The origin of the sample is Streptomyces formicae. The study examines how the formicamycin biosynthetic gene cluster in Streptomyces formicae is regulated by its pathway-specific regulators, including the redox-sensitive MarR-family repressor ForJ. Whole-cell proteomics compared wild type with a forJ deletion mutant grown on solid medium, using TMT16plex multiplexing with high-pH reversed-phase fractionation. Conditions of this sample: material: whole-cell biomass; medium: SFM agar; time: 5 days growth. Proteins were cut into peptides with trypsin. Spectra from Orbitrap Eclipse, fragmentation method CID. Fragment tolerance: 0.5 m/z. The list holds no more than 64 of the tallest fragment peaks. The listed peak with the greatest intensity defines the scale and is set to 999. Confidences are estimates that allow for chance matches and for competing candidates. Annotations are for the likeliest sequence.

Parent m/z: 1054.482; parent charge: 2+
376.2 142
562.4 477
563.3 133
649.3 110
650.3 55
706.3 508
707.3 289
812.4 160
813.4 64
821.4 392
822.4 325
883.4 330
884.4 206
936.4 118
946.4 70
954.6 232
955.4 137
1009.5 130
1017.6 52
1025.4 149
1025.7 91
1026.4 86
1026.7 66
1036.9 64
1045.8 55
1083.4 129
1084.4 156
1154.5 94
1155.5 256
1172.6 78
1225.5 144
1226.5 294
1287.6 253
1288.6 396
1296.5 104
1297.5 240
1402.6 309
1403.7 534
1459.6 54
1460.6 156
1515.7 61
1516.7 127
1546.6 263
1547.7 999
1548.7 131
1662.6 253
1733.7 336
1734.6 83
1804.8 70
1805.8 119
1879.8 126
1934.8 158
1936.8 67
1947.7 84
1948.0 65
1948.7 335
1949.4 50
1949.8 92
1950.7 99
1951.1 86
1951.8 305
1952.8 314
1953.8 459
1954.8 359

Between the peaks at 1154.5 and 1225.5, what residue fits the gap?
Observed difference: 71.0. Matching residue: alanine (A). Residue mass: 71.0.

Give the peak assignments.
{"706.3": "y5+", "821.4": "y6+ +D", "936.4": "y7+ +D", "1083.4": "y8+ +F", "1154.5": "y9+ +A", "1225.5": "y10+ +A", "1296.5": "y11+ +A", "1459.6": "y12+ +Y", "1546.6": "y13+ +S", "376.2": "b1+ +(+304.21)-A", "562.4": "b3+ +AD", "649.3": "b4+ +S", "812.4": "b5+ +Y", "883.4": "b6+ +A", "954.6": "b7+ +A", "1172.6": "b9+ +AF", "1287.6": "b10+ +D", "1402.6": "b11+ +D", "1515.7": "b12+ +L", "1804.8": "b14+ +C(+57.02)E", "563.3": "b3+ 13C", "650.3": "b4+ 13C", "707.3": "y5+ 13C", "813.4": "b5+ 13C", "884.4": "b6+ 13C", "955.4": "b7+ 13C"}

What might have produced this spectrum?
(+304.21)-AADSYAAAFDDLC(+57.02)EER (prob. 99%)